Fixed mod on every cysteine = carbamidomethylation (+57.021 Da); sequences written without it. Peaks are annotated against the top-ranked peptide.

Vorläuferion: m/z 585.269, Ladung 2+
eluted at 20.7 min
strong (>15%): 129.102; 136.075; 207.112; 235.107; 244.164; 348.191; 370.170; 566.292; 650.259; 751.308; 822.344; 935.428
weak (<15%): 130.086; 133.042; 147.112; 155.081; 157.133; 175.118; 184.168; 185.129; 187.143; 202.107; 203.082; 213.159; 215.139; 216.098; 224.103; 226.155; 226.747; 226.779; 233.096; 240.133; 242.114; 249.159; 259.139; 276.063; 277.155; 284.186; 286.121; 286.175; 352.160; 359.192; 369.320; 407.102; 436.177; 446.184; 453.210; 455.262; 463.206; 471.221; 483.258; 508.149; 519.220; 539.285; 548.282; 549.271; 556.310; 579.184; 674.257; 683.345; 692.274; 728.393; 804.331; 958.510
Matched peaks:
| m/z | ion |
|---|---|
| 147.112 | y1 |
| 244.164 | y2 |
| 359.192 | y3 |
| 519.220 | y4 |
| 650.259 | y5 |
| 751.308 | y6 |
| 822.344 | y7 |
| 935.428 | y8 |
| 235.107 | b2 |
| 348.191 | b3 |
| 129.102 | y1-H2O |
| 130.086 | y1-NH3 |
| 226.155 | y2-H2O |
| 804.331 | y7-H2O |
| 207.112 | a2 |
| 157.133 | internal IA-CO |
| 185.129 | internal IA |
| 233.096 | internal TM |
| 249.159 | internal YI-CO |
| 276.063 | internal CD |
| 277.155 | internal YI |
| 286.175 | internal IAT |
| 407.102 | internal MCD |
| 508.149 | internal TMCD |
| 133.042 | immonium C(cam) |
| 136.075 | immonium Y |
Candidate peptides:
* AYIATMCDPK (99%)
PTMs: only the fixed ones; Formula: C50H80N12O16S2; Backbone bonds with an ion: 8 of 9; Protein: Snake venom metalloproteinase (A0A1L8D646); Observed mass: 1168.523 Da; Specificity: one end was not made by the enzyme; Stretches of unproven order: A1-Y2

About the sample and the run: Pooled venom per species (30 µg) reduced, alkylated, FASP trypsin digestion, StageTip C18 desalting; 100 ng injected in triplicate on PepMap Neo C18 nanoLC, Orbitrap Exploris 480, positive DDA top-20 HCD. Proteolytic enzyme: trypsin. The instrument in this experiment was Orbitrap Exploris 480.